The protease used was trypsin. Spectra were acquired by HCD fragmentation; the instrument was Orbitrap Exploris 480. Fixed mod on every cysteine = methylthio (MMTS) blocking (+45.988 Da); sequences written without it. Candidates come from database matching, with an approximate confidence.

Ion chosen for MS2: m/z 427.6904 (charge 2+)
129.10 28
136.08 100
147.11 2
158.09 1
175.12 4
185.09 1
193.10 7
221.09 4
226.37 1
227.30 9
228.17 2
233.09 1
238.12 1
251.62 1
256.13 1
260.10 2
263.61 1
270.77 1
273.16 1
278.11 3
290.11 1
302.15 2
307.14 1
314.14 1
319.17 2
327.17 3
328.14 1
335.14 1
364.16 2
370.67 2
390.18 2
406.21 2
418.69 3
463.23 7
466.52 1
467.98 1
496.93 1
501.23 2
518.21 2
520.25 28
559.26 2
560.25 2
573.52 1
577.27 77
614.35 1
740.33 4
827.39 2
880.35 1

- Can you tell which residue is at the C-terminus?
  R = arginine.

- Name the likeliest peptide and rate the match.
  GGYGGGSGSR
Confidence: 99%

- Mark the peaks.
  y1 (175.12), y3 (319.17), y4 (406.21), y5 (463.23), y6 (520.25), y7 (577.27), y8 (740.33), y8++ (370.67), b3 (278.11), b4 (335.14), y1-NH3 (158.09), y3-NH3 (302.15), y6-H2O++ (251.62), y7-H2O (559.26), y9-H2O++ (390.18), b3-H2O (260.10), a4 (307.14), parent-H2O++ (418.69), int GY-CO (193.10), int GY (221.09), Imm-Y (136.08)

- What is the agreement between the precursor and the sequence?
  Expected m/z 427.6912; deviation -1.9 ppm.

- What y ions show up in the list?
  y1, y3, y4, y5, y6, y7 and y8.

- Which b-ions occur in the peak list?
  b3 and b4.